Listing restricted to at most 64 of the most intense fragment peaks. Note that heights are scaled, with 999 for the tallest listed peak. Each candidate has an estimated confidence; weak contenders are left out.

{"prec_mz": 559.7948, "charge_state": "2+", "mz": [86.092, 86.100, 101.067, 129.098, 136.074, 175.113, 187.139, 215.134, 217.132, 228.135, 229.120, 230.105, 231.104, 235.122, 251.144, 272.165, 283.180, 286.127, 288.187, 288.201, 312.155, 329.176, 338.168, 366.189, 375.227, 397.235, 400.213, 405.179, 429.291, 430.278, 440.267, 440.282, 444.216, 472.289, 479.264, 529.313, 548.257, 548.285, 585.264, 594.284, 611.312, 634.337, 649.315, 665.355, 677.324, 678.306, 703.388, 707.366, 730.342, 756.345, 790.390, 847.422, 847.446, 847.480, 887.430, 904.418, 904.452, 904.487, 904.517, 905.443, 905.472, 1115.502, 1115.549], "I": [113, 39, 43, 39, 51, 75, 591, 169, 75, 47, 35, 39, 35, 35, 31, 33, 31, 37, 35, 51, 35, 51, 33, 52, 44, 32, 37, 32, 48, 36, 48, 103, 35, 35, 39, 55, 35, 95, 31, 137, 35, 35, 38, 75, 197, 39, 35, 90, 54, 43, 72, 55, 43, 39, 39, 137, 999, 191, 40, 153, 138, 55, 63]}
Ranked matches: {"TLGGLEMELR": 0.99}
PTMs: none
Chemical formula: C47H83N13O16S
Error: -4.6 ppm
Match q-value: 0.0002
From protein: Hypoxia up-regulated protein 1 (HYOU1, Q9Y4L1)
Protein positions: 269-278
Organism: Homo sapiens
Neutral mass: 1117.575 Da
Annotated peaks:
m/z 228.135: int. LGG
m/z 272.165: b3+
m/z 288.201: y2+
m/z 329.176: b4+
m/z 400.213: y3-NH3+
m/z 444.216: y8-NH3++
m/z 548.285: y4+
m/z 677.324: y5+
m/z 847.446: y7+
m/z 887.430: y8-NH3+
m/z 904.452: y8+

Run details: The sample originates from Homo sapiens. Conditions of this sample: strain: 201B7 induced pluripotent stem cell line (passage 32); material: cell lysate tryptic digest. Proteins were proteolysed with trypsin. MS instrument: TripleTOF 5600.